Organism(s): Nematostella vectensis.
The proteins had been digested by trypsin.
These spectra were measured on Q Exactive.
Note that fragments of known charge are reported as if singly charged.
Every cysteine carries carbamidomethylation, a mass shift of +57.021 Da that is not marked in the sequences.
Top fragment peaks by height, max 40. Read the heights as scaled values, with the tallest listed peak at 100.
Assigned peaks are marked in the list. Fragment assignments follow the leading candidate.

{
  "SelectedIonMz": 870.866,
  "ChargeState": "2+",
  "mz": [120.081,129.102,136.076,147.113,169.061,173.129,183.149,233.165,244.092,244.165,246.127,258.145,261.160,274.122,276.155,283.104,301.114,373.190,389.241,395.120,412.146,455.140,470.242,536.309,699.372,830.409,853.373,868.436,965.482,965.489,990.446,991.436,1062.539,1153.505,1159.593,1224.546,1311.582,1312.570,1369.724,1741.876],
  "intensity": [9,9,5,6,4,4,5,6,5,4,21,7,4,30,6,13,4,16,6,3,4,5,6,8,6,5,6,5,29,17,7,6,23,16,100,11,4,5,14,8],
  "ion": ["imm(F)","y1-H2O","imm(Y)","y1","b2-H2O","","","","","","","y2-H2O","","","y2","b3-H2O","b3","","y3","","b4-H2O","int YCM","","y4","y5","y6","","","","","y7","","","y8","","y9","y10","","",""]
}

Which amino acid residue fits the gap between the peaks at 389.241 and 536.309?
It works out to 147.068, which fits phenylalanine (F) (residue mass 147.068).

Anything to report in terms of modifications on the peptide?
No modifications to list.

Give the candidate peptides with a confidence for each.
EGNESAYCMYFIEK
Posterior probability: 99%